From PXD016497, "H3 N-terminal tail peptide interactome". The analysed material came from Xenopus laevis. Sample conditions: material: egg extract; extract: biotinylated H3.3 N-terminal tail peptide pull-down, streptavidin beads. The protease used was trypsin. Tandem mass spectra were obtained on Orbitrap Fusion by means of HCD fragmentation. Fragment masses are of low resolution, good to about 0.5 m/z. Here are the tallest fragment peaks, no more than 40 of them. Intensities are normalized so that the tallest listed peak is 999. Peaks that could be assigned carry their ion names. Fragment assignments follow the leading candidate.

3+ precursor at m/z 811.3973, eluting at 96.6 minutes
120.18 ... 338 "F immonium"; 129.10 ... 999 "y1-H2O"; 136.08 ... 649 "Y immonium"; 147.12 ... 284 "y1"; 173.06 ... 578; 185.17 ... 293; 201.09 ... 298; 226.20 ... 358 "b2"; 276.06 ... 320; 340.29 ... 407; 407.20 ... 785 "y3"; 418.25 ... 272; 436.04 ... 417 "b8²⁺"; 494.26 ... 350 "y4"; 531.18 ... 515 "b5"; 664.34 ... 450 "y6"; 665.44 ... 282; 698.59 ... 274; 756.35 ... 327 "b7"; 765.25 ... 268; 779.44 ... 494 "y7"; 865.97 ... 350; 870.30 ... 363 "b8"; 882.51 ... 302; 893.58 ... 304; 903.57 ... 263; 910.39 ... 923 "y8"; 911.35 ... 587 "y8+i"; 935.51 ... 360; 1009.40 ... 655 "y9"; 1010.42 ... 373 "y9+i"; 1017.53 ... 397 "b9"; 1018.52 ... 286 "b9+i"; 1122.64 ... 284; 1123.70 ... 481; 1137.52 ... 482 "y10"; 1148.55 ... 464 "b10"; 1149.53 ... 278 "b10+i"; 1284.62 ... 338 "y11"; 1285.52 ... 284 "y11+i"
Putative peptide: KPSFAPQNFMFQVMDGLSPYK
Confidence: high
Chemical formula: C113H166N26O30S2 | Theoretical neutral mass: 2431.1705 Da | Precursor error: -0.2 ppm | Intensity explained: 68% | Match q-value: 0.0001 | Observed mass: 2431.170 Da | Residues whose order the peaks leave open: K1-P2, S3-A5, P6-Q7, G16-L17, P19-Y20